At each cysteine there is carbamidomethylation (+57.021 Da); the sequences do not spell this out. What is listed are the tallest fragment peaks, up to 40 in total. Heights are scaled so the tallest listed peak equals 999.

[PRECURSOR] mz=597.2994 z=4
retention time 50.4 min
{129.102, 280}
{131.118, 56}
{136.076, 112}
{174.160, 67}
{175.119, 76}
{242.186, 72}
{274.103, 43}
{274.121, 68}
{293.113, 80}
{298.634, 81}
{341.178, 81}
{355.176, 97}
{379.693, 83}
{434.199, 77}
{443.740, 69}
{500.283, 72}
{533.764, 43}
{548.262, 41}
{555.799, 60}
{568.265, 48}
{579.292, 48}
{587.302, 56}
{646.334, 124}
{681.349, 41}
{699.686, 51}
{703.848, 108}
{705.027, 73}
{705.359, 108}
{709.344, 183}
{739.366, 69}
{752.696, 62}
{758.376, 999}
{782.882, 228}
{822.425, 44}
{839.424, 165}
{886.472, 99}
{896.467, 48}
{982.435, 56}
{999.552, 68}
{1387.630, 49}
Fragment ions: 758.376: y7; 782.882: y14²⁺; 709.344: b6; 839.424: y15²⁺; 646.334: y11²⁺; 136.076: Y immonium; 703.848: y12²⁺; 705.359: y19³⁺ iso1; 886.472: y8; 355.176: b6²⁺; 379.693: y7²⁺; 298.634: b5²⁺; 293.113: int YE; 434.199: y4; 175.119: y1; 705.027: y19³⁺; 500.283: y9²⁺; 242.186: int LK; 443.740: y8²⁺; 739.366: y13²⁺; 274.121: b2; 999.552: y9; 555.799: y10-H2O²⁺; 699.686: b19³⁺; 1387.630: b12; 822.425: b7; 274.103: int SAD; 681.349: y18³⁺; 548.262: b10²⁺
Candidate: ICANHLISADYELKPNIGSDR (0.99)
PTMs: only the fixed ones; Molecular formula: C102H164N30O34S; Error: -2.6 ppm; Share of listed intensity explained: 80%; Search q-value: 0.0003; Protein match: Ran GTPase-binding protein (YRB1, A0A1D8PRQ3); Taxon: Candida albicans

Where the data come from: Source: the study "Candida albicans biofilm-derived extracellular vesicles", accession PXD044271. Sample: Candida albicans. Recorded for this sample: strain: SC5314; material: biofilm-derived extracellular vesicles; medium: RPMI 1640 with HEPES; time: 48 h biofilm growth. The proteins underwent trypsin digestion. Instrument | Q Exactive HF.